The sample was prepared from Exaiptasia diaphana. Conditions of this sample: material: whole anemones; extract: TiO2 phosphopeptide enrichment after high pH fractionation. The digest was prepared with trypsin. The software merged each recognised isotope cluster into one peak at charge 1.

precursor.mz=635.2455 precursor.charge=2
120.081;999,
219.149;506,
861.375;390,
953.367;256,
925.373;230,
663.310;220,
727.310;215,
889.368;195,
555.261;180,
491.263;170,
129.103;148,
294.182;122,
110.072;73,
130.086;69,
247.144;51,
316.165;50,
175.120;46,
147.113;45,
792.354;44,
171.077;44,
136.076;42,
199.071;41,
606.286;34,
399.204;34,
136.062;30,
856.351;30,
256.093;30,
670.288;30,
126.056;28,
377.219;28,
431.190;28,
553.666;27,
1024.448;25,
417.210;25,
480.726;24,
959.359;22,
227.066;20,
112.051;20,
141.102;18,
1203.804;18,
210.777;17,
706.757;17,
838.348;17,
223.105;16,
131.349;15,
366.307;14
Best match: FVS(ph)EGDGGM(ox)FK
Estimated confidence: 0.99
Close rivals: n/a
Chemical formula: C52H77N12O21PS
Share of listed intensity explained: 68%
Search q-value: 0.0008
Protein: Programmed cell death protein 4 (A0A913XIZ9)
Residues: 421-431
Taxon: Exaiptasia diaphana
Peak annotations: imm. F at 120.081 | y1-H2O at 129.103 | y1-NH3 at 130.086 | y1 at 147.113 | a2 at 219.149 | b2 at 247.144 | y2 at 294.182 | b3-H3PO4 at 316.165 | y3-CH4SO at 377.219 | y5-CH4SO at 491.263 | y5 at 555.261 | y6-CH4SO at 606.286 | y7-CH4SO at 663.310 | y6 at 670.288 | y7 at 727.310 | y8-CH4SO at 792.354 | y8-H2O at 838.348 | y8 at 856.351 | y9-H3PO4 at 925.373 | y10-H3PO4 at 1024.448